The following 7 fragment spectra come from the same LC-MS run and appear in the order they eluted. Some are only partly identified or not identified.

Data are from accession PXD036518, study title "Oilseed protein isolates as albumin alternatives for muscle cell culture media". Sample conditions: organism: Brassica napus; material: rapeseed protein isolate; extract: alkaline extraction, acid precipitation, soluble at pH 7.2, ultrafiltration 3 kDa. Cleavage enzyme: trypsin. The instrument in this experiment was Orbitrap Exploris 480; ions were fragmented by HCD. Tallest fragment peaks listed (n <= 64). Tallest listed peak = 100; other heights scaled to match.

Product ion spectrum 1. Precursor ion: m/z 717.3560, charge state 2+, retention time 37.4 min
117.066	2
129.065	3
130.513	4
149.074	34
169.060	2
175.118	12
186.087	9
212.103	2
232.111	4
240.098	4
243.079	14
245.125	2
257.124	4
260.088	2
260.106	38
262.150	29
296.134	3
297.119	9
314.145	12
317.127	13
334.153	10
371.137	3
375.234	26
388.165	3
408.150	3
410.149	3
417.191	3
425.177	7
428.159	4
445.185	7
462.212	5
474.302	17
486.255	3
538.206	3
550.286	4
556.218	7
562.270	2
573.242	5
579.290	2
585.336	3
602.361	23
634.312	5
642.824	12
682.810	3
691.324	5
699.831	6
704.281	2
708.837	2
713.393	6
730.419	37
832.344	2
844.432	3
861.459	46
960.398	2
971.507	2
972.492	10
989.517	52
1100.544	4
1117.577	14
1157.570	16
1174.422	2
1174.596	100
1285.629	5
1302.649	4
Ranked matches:
- MQGQQMQQVISR | secure
Elemental formula: C57H100N20O19S2 | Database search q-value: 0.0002 | Specificity: one end was not made by the enzyme
Fragment assignments: [(175.118, "y1"), (186.087, "int. QG"), (232.111, "a2"), (243.079, "b2-NH3"), (245.125, "y2-NH3"), (257.124, "int. QQ"), (260.106, "b2"), (262.150, "y2"), (314.145, "int. QGQ"), (317.127, "b3"), (375.234, "y3"), (388.165, "int. QQM"), (417.191, "a4"), (428.159, "b4-NH3"), (445.185, "b4"), (474.302, "y4"), (486.255, "y8-H2O²⁺"), (550.286, "y9-H2O²⁺"), (556.218, "b5-NH3"), (573.242, "b5"), (579.290, "y10-NH3²⁺"), (585.336, "y5-NH3"), (602.361, "y5"), (642.824, "y11-H2O²⁺"), (704.281, "b6"), (708.837, "prec-NH3²⁺"), (713.393, "y6-NH3"), (730.419, "y6"), (832.344, "b7"), (844.432, "y7-NH3"), (861.459, "y7"), (960.398, "b8"), (971.507, "y8-H2O"), (972.492, "y8-NH3"), (989.517, "y8"), (1100.544, "y9-NH3"), (1117.577, "y9"), (1157.570, "y10-NH3"), (1174.596, "y10"), (1285.629, "y11-NH3"), (1302.649, "y11")]

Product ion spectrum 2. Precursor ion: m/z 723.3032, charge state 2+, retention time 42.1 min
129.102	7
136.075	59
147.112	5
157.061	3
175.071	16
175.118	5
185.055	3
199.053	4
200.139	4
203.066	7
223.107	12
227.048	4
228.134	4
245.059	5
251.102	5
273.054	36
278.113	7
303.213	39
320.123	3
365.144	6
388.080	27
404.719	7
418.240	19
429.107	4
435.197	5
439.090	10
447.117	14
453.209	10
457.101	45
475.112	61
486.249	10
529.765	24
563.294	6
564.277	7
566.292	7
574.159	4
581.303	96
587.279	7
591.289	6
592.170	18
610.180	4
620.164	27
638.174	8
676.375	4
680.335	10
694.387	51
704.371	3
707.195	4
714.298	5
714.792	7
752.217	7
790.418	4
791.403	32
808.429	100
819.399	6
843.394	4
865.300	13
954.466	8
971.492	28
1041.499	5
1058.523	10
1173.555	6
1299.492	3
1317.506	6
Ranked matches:
- C(+39.99)EDSYNIYDRK | favoured
Fragment assignments: [(129.102, "y1-H2O"), (136.075, "imm(Y)"), (147.112, "y1"), (175.071, "int. DS-CO"), (185.055, "int. DS-H2O"), (200.139, "int. NI-CO"), (203.066, "int. DS"), (223.107, "int. SY-CO"), (228.134, "int. NI"), (245.059, "a2"), (251.102, "int. SY"), (273.054, "b2"), (278.113, "int. YN"), (303.213, "y2"), (365.144, "int. SYN"), (388.080, "b3"), (404.719, "y6²⁺"), (418.240, "y3"), (435.197, "int. YDR"), (447.117, "a4"), (457.101, "b4-H2O"), (475.112, "b4"), (486.249, "y7²⁺"), (529.765, "y8²⁺"), (563.294, "y4-H2O"), (564.277, "y4-NH3"), (581.303, "y4"), (587.279, "y9²⁺"), (610.180, "a5"), (620.164, "b5-H2O"), (638.174, "b5"), (676.375, "y5-H2O"), (694.387, "y5"), (714.298, "prec-H2O²⁺"), (714.792, "prec-NH3²⁺"), (752.217, "b6"), (790.418, "y6-H2O"), (791.403, "y6-NH3"), (808.429, "y6"), (865.300, "b7"), (954.466, "y7-NH3"), (971.492, "y7"), (1041.499, "y8-NH3"), (1058.523, "y8"), (1173.555, "y9"), (1299.492, "b10")]

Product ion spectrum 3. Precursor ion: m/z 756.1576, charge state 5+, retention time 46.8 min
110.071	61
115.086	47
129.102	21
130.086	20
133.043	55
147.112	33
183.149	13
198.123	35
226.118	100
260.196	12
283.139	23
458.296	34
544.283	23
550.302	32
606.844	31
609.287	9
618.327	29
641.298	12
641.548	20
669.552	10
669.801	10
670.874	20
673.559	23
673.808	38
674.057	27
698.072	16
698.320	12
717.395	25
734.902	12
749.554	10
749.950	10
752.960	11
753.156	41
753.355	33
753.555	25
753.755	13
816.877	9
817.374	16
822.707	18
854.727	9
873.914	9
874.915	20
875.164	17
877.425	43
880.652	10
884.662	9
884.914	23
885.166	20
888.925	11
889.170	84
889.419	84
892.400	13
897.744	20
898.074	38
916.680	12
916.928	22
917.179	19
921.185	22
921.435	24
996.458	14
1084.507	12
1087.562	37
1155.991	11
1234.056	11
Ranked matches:
- PQGPQQRPPLLQQC(+57.02)C(+57.02)NELHQEEPLC(+57.02)VC(+57.02)PTLK and a sodium ion in place of a proton (+21.982 Da), position not fixed by the fragments | uncertain
Fragment assignments: [(110.071, "imm(H)"), (129.102, "y1-H2O"), (130.086, "y1-NH3"), (133.043, "imm(C(cam))"), (147.112, "y1"), (198.123, "a2"), (226.118, "b2"), (260.196, "y2"), (283.139, "b3"), (458.296, "y4"), (544.283, "y9²⁺"), (550.302, "b10²⁺"), (606.844, "b11²⁺"), (618.327, "y5"), (670.874, "b12²⁺"), (717.395, "y6"), (734.902, "b13²⁺"), (816.877, "y13²⁺"), (817.374, "y13²⁺ isotope"), (877.425, "y7"), (1087.562, "y9")]

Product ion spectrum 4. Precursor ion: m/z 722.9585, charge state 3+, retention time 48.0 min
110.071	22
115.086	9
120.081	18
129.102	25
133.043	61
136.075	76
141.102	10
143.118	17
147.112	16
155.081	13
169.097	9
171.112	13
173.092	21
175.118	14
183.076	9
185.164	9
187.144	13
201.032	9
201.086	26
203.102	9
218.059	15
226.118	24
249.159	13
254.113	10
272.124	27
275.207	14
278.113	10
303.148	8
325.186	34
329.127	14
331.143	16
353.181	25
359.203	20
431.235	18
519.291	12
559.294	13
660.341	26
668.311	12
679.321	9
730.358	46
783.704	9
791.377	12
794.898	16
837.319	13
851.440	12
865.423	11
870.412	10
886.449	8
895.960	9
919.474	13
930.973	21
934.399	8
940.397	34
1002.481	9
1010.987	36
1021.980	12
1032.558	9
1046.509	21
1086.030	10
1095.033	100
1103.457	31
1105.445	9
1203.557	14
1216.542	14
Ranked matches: unassigned

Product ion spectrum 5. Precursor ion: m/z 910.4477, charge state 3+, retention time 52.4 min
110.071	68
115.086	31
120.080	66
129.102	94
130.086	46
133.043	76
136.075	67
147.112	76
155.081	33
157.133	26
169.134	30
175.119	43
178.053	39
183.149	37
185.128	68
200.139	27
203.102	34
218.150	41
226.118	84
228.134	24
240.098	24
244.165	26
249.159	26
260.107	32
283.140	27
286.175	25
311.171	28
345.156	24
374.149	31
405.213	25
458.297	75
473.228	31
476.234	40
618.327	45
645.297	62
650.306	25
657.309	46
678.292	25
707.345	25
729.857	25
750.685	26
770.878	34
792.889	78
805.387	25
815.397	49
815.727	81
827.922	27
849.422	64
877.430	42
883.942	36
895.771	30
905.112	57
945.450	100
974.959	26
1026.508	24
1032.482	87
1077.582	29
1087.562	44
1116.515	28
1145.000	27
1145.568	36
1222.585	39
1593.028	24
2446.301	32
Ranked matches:
- IATPVNWKPDEPVVISPAVSDEEAK, carrying a calcium ion in place of two protons (+37.947 Da) at an undetermined site | uncertain
Fragment assignments: [(129.102, "y1-H2O"), (130.086, "y1-NH3"), (147.112, "y1"), (157.133, "a2"), (185.128, "b2"), (200.139, "y2-H2O"), (218.150, "y2"), (286.175, "b3"), (311.171, "int. PVN"), (473.228, "y9²⁺"), (476.234, "y4"), (645.297, "b11²⁺"), (678.292, "y6"), (792.889, "b14²⁺"), (883.942, "b16-H2O²⁺"), (945.450, "y9"), (1032.482, "y10"), (1145.568, "y11"), (1222.585, "y22²⁺")]

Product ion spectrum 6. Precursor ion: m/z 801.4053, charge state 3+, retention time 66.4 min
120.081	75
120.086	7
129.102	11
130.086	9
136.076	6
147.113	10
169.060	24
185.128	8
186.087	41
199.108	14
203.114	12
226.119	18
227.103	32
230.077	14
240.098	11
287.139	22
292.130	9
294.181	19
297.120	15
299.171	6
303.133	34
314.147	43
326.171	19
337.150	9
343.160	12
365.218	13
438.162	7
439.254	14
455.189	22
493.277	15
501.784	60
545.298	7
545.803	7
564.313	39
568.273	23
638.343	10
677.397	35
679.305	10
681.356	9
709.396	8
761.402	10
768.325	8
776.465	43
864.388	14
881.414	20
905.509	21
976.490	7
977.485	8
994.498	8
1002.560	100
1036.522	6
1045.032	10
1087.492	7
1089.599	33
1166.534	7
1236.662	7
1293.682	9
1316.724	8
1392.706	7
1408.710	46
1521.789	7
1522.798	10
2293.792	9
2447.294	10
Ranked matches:
- GQQPQN(+0.98)NILN(+0.98)GFSPEVLAQAFK | uncertain
- GQQPQNN(+0.98)ILN(+0.98)GFSPEVLAQAFK | outside chance
- GQQPQ(+0.98)NNILN(+0.98)GFSPEVLAQAFK | outside chance
Fragment assignments (first sequence): [(120.081, "imm(F)"), (129.102, "y1-H2O"), (130.086, "y1-NH3"), (147.113, "y1"), (169.060, "b2-NH3"), (185.128, "int. LA"), (186.087, "b2"), (199.108, "int. PE-CO"), (226.119, "int. QP"), (227.103, "int. PE"), (230.077, "int. N(+0.98)N"), (292.130, "int. GFS"), (294.181, "y2"), (297.120, "b3-NH3"), (314.147, "b3"), (326.171, "int. PEV"), (343.160, "int. N(+0.98)NI"), (365.218, "y3"), (439.254, "int. PEVL"), (455.189, "int. PQN(+0.98)N"), (493.277, "y4"), (501.784, "y9²⁺"), (545.298, "y10²⁺"), (545.803, "y10²⁺ isotope"), (564.313, "y5"), (568.273, "int. PQN(+0.98)NI"), (638.343, "y12-H2O²⁺"), (677.397, "y6"), (681.356, "int. PQN(+0.98)NIL"), (761.402, "y14²⁺"), (768.325, "b7"), (776.465, "y7"), (864.388, "b8-NH3"), (881.414, "b8"), (905.509, "y8"), (976.490, "b9-H2O"), (977.485, "b9-H2O isotope"), (994.498, "b9"), (1002.560, "y9"), (1036.522, "y19-NH3²⁺"), (1045.032, "y19²⁺"), (1089.599, "y10"), (1166.534, "b11"), (1236.662, "y11"), (1293.682, "y12"), (1408.710, "y13"), (1521.789, "y14"), (1522.798, "y14 isotope")]

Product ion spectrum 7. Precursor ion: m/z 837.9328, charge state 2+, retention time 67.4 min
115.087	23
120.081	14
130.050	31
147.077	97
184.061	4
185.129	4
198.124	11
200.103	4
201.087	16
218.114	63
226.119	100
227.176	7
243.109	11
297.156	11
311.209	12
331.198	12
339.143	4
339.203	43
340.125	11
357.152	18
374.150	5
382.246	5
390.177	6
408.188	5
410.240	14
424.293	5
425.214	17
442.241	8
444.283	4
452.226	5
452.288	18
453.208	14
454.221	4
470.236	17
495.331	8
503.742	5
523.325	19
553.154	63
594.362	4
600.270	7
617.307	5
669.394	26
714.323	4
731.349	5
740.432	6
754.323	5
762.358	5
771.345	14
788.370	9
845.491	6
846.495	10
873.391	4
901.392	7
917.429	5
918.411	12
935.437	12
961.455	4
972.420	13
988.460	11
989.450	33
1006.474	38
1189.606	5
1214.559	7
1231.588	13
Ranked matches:
- QNNIFNGFAPQILAQ | secure
Elemental formula: C76H115N21O22 | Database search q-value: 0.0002 | Specificity: one end was not made by the enzyme
Fragment assignments: [(120.081, "imm(F)"), (130.050, "y1-NH3"), (147.077, "y1"), (185.129, "int. LA"), (198.124, "int. PQ-CO"), (200.103, "y2-H2O"), (201.087, "y2-NH3"), (218.114, "y2"), (226.119, "int. PQ"), (227.176, "int. IL"), (243.109, "b2"), (297.156, "int. APQ"), (331.198, "y3"), (339.143, "b3-H2O"), (339.203, "int. PQI"), (340.125, "b3-NH3"), (357.152, "b3"), (390.177, "int. NGFA"), (410.240, "int. APQI"), (442.241, "a4"), (444.283, "y4"), (452.226, "b4-H2O"), (452.288, "int. PQIL"), (453.208, "b4-NH3"), (470.236, "b4"), (523.325, "int. PQILA"), (617.307, "b5"), (669.394, "y6"), (714.323, "b6-NH3"), (731.349, "b6"), (740.432, "y7"), (771.345, "b7-NH3"), (788.370, "b7"), (917.429, "b8-H2O"), (918.411, "b8-NH3"), (935.437, "b8"), (988.460, "b9-H2O"), (989.450, "b9-NH3"), (1006.474, "b9"), (1214.559, "b11-NH3"), (1231.588, "b11")]